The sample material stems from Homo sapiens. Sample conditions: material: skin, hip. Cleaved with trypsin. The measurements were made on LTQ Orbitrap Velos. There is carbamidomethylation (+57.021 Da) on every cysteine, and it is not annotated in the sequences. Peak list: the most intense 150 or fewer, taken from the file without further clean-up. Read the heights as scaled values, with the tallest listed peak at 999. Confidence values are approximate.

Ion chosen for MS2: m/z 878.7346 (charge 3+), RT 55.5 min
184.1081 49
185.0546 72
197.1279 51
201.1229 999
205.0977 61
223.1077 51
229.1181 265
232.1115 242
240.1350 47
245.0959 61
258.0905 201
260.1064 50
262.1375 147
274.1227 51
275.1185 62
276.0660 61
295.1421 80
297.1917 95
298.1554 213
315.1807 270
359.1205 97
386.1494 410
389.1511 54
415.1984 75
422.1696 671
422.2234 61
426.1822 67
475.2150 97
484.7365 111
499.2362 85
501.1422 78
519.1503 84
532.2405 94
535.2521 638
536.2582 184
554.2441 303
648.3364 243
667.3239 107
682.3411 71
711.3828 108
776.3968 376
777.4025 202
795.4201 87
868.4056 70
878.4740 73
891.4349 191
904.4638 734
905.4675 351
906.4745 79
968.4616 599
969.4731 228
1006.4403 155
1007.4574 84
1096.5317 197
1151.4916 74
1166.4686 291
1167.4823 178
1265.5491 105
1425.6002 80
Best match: DIWKPAPCQICVCDN[Deamidated]GAILCDK
Confidence in the match: 0.99
Mods: deamidation on N15 | Error: +2.8 ppm | Stretches of unproven order: D1-I2, K4-A6, P7-C8, G16-A17, D21-K22
Peak identities: a2+ (201.1229); b2+ (229.1181); int. CV-CO (232.1115); int. PC (258.0905); int. CV (260.1064); y2+ (262.1375); int. IC (274.1227); int. CD (276.0660); int. KPA (297.1917); int. WK (315.1807); int. DN[Deamidated]GA (359.1205); int. PCQ (386.1494); int. LCD (389.1511); b3+ (415.1984); y3+ (422.1696); int. PAPC (426.1822); b8++ (484.7365); int. PCQI (499.2362); y4+ (535.2521); y4+ isotope (536.2582); y5+ (648.3364); int. PAPCQI (667.3239); b6+ (711.3828); y7+ (776.3968); y7+ isotope (777.4025); y8+ (891.4349); b8+ (968.4616); b8+ isotope (969.4731); y9+ (1006.4403); b9+ (1096.5317); y10+ (1166.4686); y10+ isotope (1167.4823); y11+ (1265.5491); y12+ (1425.6002)